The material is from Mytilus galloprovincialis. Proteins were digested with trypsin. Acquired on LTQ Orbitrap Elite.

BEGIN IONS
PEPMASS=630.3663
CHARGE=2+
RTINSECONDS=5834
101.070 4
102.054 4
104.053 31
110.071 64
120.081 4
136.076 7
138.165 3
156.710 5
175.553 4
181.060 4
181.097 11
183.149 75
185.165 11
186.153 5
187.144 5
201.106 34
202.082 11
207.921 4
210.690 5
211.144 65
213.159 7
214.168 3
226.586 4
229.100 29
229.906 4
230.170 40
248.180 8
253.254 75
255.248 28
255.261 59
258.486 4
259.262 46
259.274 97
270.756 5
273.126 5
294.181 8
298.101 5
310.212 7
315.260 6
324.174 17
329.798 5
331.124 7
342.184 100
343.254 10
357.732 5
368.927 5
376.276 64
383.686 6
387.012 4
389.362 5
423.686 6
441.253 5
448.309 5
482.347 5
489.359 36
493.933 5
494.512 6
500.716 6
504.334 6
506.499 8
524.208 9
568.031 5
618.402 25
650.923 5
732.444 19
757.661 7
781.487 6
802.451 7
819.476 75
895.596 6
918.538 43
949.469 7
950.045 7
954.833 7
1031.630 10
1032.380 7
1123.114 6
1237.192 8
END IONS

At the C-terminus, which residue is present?
Lysine, K.

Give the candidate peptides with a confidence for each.
MPLVSNELK(tmt)
Conf.: 99%

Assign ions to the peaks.
  376.28 y1
  489.36 y2
  618.40 y3
  732.44 y4
  819.48 y5
  918.54 y6
  1031.63 y7
  229.10 b2
  342.18 b3
  441.25 b4
  802.45 y5-NH3
  324.17 b3-H2O
  201.11 a2
  310.21 internal-PLV
  331.12 internal-SNE
  102.05 immonium E
  104.05 immonium M
  230.17 cleaved tag

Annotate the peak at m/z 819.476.
m/z 819.476 is identified as y5, representing the last 5 residues (SNELK), charge 1+.

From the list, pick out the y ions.
y1, y2, y3, y4, y5, y6 and y7.